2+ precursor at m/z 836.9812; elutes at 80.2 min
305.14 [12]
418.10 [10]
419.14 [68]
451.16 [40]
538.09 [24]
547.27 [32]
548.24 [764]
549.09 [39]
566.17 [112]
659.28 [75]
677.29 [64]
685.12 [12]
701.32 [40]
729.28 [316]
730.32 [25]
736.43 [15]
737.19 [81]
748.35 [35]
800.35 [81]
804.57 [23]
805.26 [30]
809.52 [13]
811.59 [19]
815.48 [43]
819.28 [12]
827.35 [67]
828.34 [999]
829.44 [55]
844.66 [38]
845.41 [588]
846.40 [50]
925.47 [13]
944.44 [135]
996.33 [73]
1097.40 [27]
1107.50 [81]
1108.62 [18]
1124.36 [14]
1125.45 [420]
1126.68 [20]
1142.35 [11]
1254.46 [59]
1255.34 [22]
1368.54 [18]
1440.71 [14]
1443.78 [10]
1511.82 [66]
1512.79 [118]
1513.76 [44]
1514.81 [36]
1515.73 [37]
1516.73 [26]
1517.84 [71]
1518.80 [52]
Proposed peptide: (tmtpro)-NFYVPAEPK(tmtpro) [99%]
Mods: a TMTpro tag on the N-terminus and a TMTpro tag on K9
Monoisotopic mass: 1671.9481 Da
Mass error: -0.2 ppm
Intensity explained: 61%
Cleavages seen: 8 of 8
Protein: Large ribosomal subunit protein uL30 (RPL7, P18124)
Residues: 80-88
Taxon: Homo sapiens
Specificity: one end was not made by the enzyme
Residues the ladder does not order: none
Matched peaks: 419.14 [b1], 451.16 [y1], 538.09 [a2], 548.24 [y2], 566.17 [b2], 659.28 [y3-H2O], 677.29 [y3], 701.32 [a3], 729.28 [b3], 748.35 [y4], 800.35 [a4], 827.35 [y5-H2O], 845.41 [y5], 846.40 [y5 M+1], 925.47 [b5], 944.44 [y6], 996.33 [b6], 1097.40 [a7], 1107.50 [y7], 1108.62 [y7 M+1], 1125.45 [b7], 1254.46 [y8], 1255.34 [y8 M+1]

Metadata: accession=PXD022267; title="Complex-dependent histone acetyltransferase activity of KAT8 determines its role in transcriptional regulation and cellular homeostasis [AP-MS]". Origin (species): Homo sapiens. Conditions of this sample: strain: THP-1; material: cells, anti-FLAG immunoprecipitate; treatment: anti-FLAG pull-down; mixed bait: parental, FLAG-KANSL2, FLAG-KANSL3, FLAG-KAT8. The proteins underwent trypsin digestion. Recorded with CID fragmentation (instrument: Orbitrap Fusion Lumos). Expect fragment mass errors of up to 0.5 m/z.